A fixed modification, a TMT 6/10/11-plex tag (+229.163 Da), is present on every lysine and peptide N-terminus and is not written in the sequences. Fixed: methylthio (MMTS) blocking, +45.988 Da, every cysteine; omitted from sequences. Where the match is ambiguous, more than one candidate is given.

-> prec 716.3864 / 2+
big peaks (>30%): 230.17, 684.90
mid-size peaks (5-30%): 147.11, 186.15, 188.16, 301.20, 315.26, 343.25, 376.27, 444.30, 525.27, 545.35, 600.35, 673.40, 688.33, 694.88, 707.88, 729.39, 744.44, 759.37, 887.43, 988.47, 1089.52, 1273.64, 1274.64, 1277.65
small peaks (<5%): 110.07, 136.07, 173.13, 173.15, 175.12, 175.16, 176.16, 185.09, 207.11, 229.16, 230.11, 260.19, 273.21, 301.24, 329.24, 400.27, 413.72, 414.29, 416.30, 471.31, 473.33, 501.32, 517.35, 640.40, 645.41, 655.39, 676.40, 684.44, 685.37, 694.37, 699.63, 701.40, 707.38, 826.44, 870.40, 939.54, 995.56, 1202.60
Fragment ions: 136.07 (Imm-Y); 230.17 (tag ion); 315.26 (a1); 343.25 (b1); 376.27 (y1); 416.30 (a2); 444.30 (b2); 517.35 (a3); 525.27 (y2); 545.35 (b3); 645.41 (a4); 655.39 (b4-H2O); 673.40 (b4); 688.33 (y3); 707.38 (parent-H2O²⁺); 707.88 (parent-NH3²⁺); 744.44 (b5); 759.37 (y4); 870.40 (y5-NH3); 887.43 (y5); 988.47 (y6); 1089.52 (y7)
Candidate: LTTQAYCK, probability 0.99
Mods: only the fixed ones
Formula: C57[13C]8H108N12[15N]2O17S2
Precursor mass error: -5.9 ppm
Explained intensity: 54%
Backbone bonds with an ion: 7 of 7
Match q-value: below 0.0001
Precursor neutral mass: 1430.758 Da

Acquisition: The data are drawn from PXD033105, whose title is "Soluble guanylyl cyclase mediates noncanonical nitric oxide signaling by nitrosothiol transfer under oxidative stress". The study covers Mus musculus and Rattus norvegicus. Digestion: trypsin. The instrument in this experiment was Q Exactive HF.